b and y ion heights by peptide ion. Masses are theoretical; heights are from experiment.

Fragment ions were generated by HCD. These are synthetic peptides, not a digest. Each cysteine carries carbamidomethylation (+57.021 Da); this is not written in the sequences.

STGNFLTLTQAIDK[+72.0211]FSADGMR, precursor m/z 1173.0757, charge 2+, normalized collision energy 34
1. 175.119 22.2 "y1"
2. 189.087 8.9 "b2"
3. 246.108 1.2 "b3"
4. 306.159 1.3 "y2"
5. 360.151 13.7 "b4"
6. 363.181 100.0 "y3"
7. 478.208 6.9 "y4"
8. 507.220 20.0 "b5"
9. 549.245 10.2 "y5"
10. 620.304 6.2 "b6"
11. 636.277 23.2 "y6"
12. 721.352 5.4 "b7"
13. 783.345 21.1 "y7"
14. 834.436 2.7 "b8"
15. 935.483 1.5 "b9"
16. 983.461 49.4 "y8"
17. 1098.488 30.4 "y9"
18. 1134.579 2.8 "b11"
19. 1211.573 28.9 "y10"
20. 1282.610 40.5 "y11"
21. 1410.668 22.9 "y12"
22. 1511.716 53.6 "y13"
23. 1624.800 26.9 "y14"
24. 1725.848 33.2 "y15"
25. 1838.932 9.6 "y16"
26. 1986.000 2.3 "y17"

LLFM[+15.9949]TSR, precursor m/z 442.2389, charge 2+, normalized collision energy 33
1. 175.119 90.0 "y1"
2. 227.175 39.1 "b2"
3. 262.151 8.0 "y2"
4. 329.155 14.1 "y5²⁺"
5. 363.199 44.0 "y3"
6. 510.234 53.5 "y4"
7. 657.302 100.0 "y5"
8. 770.387 26.0 "y6"

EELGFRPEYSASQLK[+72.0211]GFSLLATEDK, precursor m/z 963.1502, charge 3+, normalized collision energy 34
1. 147.113 35.9 "y1"
2. 259.092 25.4 "b2"
3. 262.140 38.7 "y2"
4. 391.182 14.9 "y3"
5. 492.230 62.7 "y4"
6. 563.267 35.4 "y5"
7. 676.351 44.4 "y6"
8. 683.817 11.2 "b12²⁺"
9. 732.367 13.7 "b6"
10. 876.467 27.3 "y8"
11. 958.463 19.9 "b8"
12. 1080.557 100.0 "y10"
13. 1280.673 42.5 "y11"
14. 1366.627 20.3 "b12"
15. 1393.757 18.0 "y12"
16. 1494.686 17.7 "b13"
17. 1607.770 27.0 "b14"

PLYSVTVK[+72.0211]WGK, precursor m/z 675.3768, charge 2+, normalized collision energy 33
1. 147.113 10.7 "y1"
2. 204.134 17.0 "y2"
3. 211.144 100.0 "b2"
4. 374.207 20.0 "b3"
5. 390.214 49.2 "y3"
6. 461.239 9.2 "b4"
7. 590.330 54.1 "y4"
8. 661.356 3.2 "b6"
9. 689.398 18.2 "y5"
10. 790.446 39.1 "y6"
11. 889.514 20.4 "y7"
12. 976.546 52.2 "y8"
13. 1139.609 70.3 "y9"
14. 1252.694 14.6 "y10"